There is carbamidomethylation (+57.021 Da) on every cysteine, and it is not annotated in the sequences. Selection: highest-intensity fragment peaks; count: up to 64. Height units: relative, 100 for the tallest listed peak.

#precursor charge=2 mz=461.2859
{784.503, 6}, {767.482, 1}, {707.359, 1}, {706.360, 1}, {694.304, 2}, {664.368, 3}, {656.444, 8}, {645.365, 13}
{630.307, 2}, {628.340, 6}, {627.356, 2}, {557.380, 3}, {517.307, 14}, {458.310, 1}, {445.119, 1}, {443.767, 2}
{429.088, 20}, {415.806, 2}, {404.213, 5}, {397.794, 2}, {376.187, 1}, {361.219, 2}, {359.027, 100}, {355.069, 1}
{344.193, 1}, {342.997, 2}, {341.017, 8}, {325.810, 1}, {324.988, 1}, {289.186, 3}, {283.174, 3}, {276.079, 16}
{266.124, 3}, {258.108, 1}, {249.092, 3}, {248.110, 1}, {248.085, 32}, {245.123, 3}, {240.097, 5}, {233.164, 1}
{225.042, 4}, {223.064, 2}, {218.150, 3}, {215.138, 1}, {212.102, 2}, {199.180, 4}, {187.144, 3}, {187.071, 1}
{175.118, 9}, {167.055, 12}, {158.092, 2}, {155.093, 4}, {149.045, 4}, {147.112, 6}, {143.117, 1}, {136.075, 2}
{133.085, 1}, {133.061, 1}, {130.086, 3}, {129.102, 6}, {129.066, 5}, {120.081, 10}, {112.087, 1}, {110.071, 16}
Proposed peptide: HQVVGLLR [85%]; or none of these [15%]
PTMs: none; Bond coverage: 5 of 7; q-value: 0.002; Order not fixed by the main ion series: G5-L7
Matched peaks:
{784.503, 6} y7, {767.482, 1} y7-NH3, {707.359, 1} ?, {706.360, 1} ?, {694.304, 2} ?, {664.368, 3} ?, {656.444, 8} y6, {645.365, 13} ?
{630.307, 2} ?, {628.340, 6} ?, {627.356, 2} ?, {557.380, 3} y5, {517.307, 14} ?, {458.310, 1} y4, {445.119, 1} ?, {443.767, 2} ?
{429.088, 20} ?, {415.806, 2} ?, {404.213, 5} ?, {397.794, 2} ?, {376.187, 1} ?, {361.219, 2} ?, {359.027, 100} ?, {355.069, 1} ?
{344.193, 1} ?, {342.997, 2} ?, {341.017, 8} ?, {325.810, 1} ?, {324.988, 1} ?, {289.186, 3} ?, {283.174, 3} ?, {276.079, 16} ?
{266.124, 3} b2, {258.108, 1} ?, {249.092, 3} ?, {248.110, 1} ?, {248.085, 32} ?, {245.123, 3} ?, {240.097, 5} ?, {233.164, 1} ?
{225.042, 4} ?, {223.064, 2} ?, {218.150, 3} ?, {215.138, 1} ?, {212.102, 2} ?, {199.180, 4} ?, {187.144, 3} ?, {187.071, 1} ?
{175.118, 9} y1, {167.055, 12} ?, {158.092, 2} y1-NH3, {155.093, 4} ?, {149.045, 4} ?, {147.112, 6} ?, {143.117, 1} ?, {136.075, 2} ?
{133.085, 1} ?, {133.061, 1} ?, {130.086, 3} ?, {129.102, 6} ?, {129.066, 5} ?, {120.081, 10} ?, {112.087, 1} imm. R-NH3, {110.071, 16} imm. H

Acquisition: enzyme=trypsin. Fragmentation by HCD; spectra measured on Q Exactive.